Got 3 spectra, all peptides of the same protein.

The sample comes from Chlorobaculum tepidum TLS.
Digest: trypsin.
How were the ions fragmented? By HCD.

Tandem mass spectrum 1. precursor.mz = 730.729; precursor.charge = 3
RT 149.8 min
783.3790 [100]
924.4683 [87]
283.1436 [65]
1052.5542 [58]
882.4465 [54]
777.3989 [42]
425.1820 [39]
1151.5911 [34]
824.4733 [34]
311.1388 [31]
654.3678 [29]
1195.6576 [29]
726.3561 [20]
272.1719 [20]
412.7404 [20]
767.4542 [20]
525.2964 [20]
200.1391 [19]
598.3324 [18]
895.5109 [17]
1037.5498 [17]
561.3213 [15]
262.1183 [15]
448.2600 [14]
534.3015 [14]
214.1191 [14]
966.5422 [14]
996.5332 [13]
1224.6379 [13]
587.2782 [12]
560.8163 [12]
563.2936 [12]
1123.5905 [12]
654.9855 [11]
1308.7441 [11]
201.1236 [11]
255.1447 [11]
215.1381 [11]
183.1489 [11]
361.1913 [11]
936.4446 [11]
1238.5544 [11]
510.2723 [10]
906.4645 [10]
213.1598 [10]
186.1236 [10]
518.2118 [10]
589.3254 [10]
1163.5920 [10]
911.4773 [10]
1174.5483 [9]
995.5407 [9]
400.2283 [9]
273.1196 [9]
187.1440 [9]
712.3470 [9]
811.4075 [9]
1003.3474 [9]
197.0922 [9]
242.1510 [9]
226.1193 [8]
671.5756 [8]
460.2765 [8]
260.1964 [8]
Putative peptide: RAGIGAGALGAATAGLVGYYQPR, probability 0.99
Fragment matches: 783.3790 y6, 1052.5542 y9, 882.4465 y7, 824.4733 b10, 654.3678 b8, 1195.6576 b15, 726.3561 y5, 272.1719 y2, 412.7404 b10^2+, 767.4542 b9, 525.2964 b13-18^2+, 598.3324 b15^2+, 895.5109 b11, 448.2600 b11^2+, 534.3015 b13^2+, 966.5422 b12, 1224.6379 y11, 560.8163 b14-18^2+, 563.2936 y4, 1123.5905 y10, 1308.7441 b16, 255.1447 y2-17, 213.1598 int(LV), 589.3254 b15-18^2+, 995.5407 y8, 400.2283 y3, 242.1510 int(AGI), 226.1193 int(QP)
Likely co-fragmented peptide: YFNIFSETAELK (2+), giving 260.1964 y2, 311.1388 b2, 425.1820 b3, 460.2765 y4, 561.3213 y5, 777.3989 y7, 924.4683 y8, 1037.5498 y9, 1151.5911 y10

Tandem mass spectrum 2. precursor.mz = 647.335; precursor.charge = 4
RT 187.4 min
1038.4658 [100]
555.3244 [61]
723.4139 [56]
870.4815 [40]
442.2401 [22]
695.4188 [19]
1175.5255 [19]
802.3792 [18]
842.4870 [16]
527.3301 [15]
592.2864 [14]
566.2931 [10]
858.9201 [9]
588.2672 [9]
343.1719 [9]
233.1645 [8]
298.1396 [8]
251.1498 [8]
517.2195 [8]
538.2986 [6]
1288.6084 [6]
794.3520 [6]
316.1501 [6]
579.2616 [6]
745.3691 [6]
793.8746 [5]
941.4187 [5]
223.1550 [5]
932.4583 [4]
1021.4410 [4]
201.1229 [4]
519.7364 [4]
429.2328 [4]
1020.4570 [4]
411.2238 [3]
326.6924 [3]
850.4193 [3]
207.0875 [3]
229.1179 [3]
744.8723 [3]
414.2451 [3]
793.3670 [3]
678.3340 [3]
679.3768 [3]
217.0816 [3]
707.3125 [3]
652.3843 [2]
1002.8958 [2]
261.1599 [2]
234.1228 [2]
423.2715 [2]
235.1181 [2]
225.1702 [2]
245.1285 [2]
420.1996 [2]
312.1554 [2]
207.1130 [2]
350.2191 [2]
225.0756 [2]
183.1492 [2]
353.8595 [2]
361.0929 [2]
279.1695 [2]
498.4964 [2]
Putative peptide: RGEVLPAFIDTVLHPFSDATMNR, probability 0.99
Fragment matches: 1038.4658 y9, 555.3244 b5, 723.4139 b7, 870.4815 b8, 442.2401 b4, 695.4188 a7, 1175.5255 y10, 802.3792 y14^2+, 842.4870 a8, 527.3301 a5, 592.2864 y5, 858.9201 y15^2+, 588.2672 y10^2+, 343.1719 b3, 233.1645 int(FI-28), 298.1396 int(DTV-18), 251.1498 int(LH), 538.2986 b5-17, 1288.6084 y11, 794.3520 y7, 316.1501 int(DTV), 579.2616 y10-18^2+, 793.8746 y14-18^2+ isotope, 941.4187 y8, 223.1550 int(LH-28), 932.4583 y16^2+, 1021.4410 y9-17, 201.1229 int(TV), 519.7364 y9^2+, 429.2328 int(IDTV), 1020.4570 y9-18, 326.6924 b6^2+, 229.1179 int(EV), 744.8723 y13^2+, 414.2451 a4, 793.3670 y14-18^2+, 217.0816 int(DT), 707.3125 y6, 261.1599 int(FI), 235.1181 int(HP), 245.1285 int(PF), 420.1996 y3, 350.2191 int(VLH)

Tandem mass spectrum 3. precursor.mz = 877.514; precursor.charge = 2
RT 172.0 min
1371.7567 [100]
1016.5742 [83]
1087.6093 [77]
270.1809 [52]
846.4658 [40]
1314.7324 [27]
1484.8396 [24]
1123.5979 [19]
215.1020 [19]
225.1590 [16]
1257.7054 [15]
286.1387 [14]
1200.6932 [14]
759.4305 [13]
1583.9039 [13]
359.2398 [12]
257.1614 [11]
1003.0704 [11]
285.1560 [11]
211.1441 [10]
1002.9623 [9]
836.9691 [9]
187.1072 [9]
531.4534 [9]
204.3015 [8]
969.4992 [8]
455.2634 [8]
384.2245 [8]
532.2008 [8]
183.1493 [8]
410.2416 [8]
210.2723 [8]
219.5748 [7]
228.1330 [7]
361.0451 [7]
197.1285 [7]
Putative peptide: AVVIGGGLAGISSALELAR, probability 0.99
Fragment matches: 1371.7567 y15, 1016.5742 y10, 1087.6093 y11, 270.1809 b3, 846.4658 y8, 1314.7324 y14, 1484.8396 y16, 1257.7054 y13, 1200.6932 y12, 759.4305 y7, 1583.9039 y17, 359.2398 y3, 285.1560 int(IGGG), 228.1330 int(IGG)

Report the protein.
Carotenoid phi-ring synthase (crtU, Q8KFK3).

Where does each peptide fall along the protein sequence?
RAGIGAGALGAATAGLVGYYQPR (13-35), AVVIGGGLAGISSALELAR (59-77), RGEVLPAFIDTVLHPFSDATMNR (217-239).

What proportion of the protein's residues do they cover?
A total of 65 of 647 residues (10%).